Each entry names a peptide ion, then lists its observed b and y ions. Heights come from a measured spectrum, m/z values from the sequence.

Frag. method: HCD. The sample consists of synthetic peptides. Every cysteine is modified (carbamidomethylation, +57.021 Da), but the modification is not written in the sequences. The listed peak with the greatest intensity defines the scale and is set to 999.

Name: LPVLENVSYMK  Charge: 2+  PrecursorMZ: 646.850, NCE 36
147.11 | 200 "y1" / 211.14 | 460 "b2" / 278.15 | 250 "y2" / 310.21 | 330 "b3" / 423.30 | 50 "b4" / 441.22 | 210 "y3"
528.25 | 410 "y4" / 552.34 | 30 "b5" / 590.31 | 150 "y10(2+)" / 627.32 | 130 "y5" / 666.38 | 30 "b6" / 741.36 | 270 "y6"
765.45 | 30 "b7" / 870.40 | 430 "y7" / 983.49 | 999 "y8" / 1082.56 | 410 "y9" / 1179.61 | 110 "y10"

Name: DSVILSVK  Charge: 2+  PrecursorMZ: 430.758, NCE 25
147.11 | 50 "y1" / 203.07 | 240 "b2" / 246.18 | 40 "y2" / 280.19 | 20 "y5(2+)" / 302.13 | 110 "b3" / 329.73 | 70 "y6(2+)"
333.21 | 160 "y3" / 373.24 | 20 "y7(2+)" / 415.22 | 40 "b4" / 446.30 | 400 "y4" / 559.38 | 999 "y5" / 658.45 | 549 "y6"
745.48 | 30 "y7"

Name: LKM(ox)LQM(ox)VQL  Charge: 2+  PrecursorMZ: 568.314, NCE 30
132.10 | 200 "y1" / 242.19 | 230 "b2" / 260.16 | 430 "y2" / 315.69 | 50 "b5(2+)" / 359.23 | 70 "y3" / 389.20 | 999 "b6(2+)"
438.74 | 290 "b7(2+)" / 502.31 | 190 "b4" / 502.77 | 220 "b8(2+)" / 506.26 | 80 "y4" / 630.36 | 320 "b5" / 634.32 | 30 "y5"
777.40 | 599 "b6" / 876.47 | 699 "b7" / 894.44 | 20 "y7" / 1004.53 | 130 "b8" / 1022.54 | 40 "y8"

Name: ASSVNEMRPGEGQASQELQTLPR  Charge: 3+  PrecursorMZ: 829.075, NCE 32
159.08 | 80 "b2" / 175.12 | 50 "y1" / 246.11 | 40 "b3" / 272.17 | 390 "y2" / 345.18 | 30 "b4" / 385.26 | 110 "y3"
459.22 | 30 "b5" / 486.30 | 260 "y4" / 579.76 | 10 "b11(2+)" / 588.26 | 30 "b6" / 608.27 | 20 "b12(2+)" / 614.36 | 310 "y5"
672.30 | 40 "b13(2+)" / 707.82 | 40 "b14(2+)" / 719.30 | 10 "b7" / 727.45 | 370 "y6" / 751.34 | 30 "b15(2+)" / 805.91 | 220 "y15(2+)"
815.37 | 20 "b16(2+)" / 856.49 | 350 "y7" / 875.40 | 330 "b8" / 879.89 | 30 "b17(2+)" / 883.96 | 200 "y16(2+)" / 949.48 | 370 "y17(2+)"
972.46 | 10 "b9" / 984.55 | 200 "y8" / 1000.46 | 30 "b19(2+)" / 1014.00 | 240 "y18(2+)" / 1071.02 | 999 "y19(2+)" / 1120.56 | 120 "y20(2+)"
1142.62 | 190 "y10" / 1156.05 | 40 "b22(2+)" / 1158.52 | 60 "b11" / 1164.07 | 180 "y21(2+)" / 1207.59 | 30 "y22(2+)" / 1215.54 | 40 "b12"
1327.70 | 50 "y12" / 1343.60 | 40 "b13" / 1414.64 | 70 "b14" / 1501.67 | 30 "b15" / 1610.81 | 30 "y15"